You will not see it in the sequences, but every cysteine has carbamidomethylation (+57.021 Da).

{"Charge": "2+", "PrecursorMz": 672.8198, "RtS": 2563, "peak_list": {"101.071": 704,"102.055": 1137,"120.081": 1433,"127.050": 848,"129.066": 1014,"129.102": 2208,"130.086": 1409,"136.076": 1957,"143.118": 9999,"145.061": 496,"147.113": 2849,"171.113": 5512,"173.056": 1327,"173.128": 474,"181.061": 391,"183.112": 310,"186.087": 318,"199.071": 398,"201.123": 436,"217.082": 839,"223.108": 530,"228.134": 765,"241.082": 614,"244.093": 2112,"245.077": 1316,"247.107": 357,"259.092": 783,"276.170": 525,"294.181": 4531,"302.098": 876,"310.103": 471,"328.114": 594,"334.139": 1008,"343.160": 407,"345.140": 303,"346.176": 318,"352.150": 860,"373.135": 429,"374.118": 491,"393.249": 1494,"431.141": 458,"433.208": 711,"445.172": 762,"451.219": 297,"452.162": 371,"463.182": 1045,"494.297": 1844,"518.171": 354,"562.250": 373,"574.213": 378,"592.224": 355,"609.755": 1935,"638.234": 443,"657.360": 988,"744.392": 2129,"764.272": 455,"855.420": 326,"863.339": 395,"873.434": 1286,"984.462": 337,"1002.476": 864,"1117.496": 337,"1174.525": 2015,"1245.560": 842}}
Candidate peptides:
* VAGDEESYTVFK (0.99)
Calculated monoisotopic mass: 1343.6245 Da | Protein: Creatine kinase M-type (Ckm, P07310) | Protein positions: 75-86 | Neutral mass: 1343.625 Da | Order not shown by the fragments: none
Explained peaks: 101.07 (int. AG-CO) | 102.06 (imm(E)) | 120.08 (imm(F)) | 129.07 (int. AG) | 129.10 (y1-H2O) | 130.09 (y1-NH3) | 136.08 (imm(Y)) | 143.12 (a2) | 145.06 (int. GD-CO) | 147.11 (y1) | 171.11 (b2) | 173.06 (int. GD) | 173.13 (int. TV-CO) | 183.11 (int. TV-H2O) | 199.07 (int. ES-H2O) | 201.12 (int. TV) | 217.08 (int. ES) | 228.13 (b3) | 241.08 (int. EE-H2O) | 244.09 (int. AGD) | 245.08 (int. DE) | 259.09 (int. EE) | 276.17 (y2-H2O) | 294.18 (y2) | 302.10 (int. GDE) | 334.14 (int. SYT-H2O) | 343.16 (b4) | 352.15 (int. SYT) | 373.14 (int. AGDE) | 374.12 (int. DEE) | 393.25 (y3) | 431.14 (int. GDEE) | 451.22 (int. SYTV) | 494.30 (y4) | 657.36 (y5) | 744.39 (y6) | 855.42 (y7-H2O) | 873.43 (y7) | 984.46 (y8-H2O) | 1002.48 (y8) | 1117.50 (y9) | 1174.53 (y10) | 1245.56 (y11)

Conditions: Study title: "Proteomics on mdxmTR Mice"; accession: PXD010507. The sample originates from Mus musculus. Label-free proteomics of skeletal muscle from mdxmTR mice, a Duchenne muscular dystrophy model lacking dystrophin and the telomerase RNA component. Sample conditions: strain: mdxmTR; material: skeletal muscle. The protease used was trypsin. Measured on Q Exactive.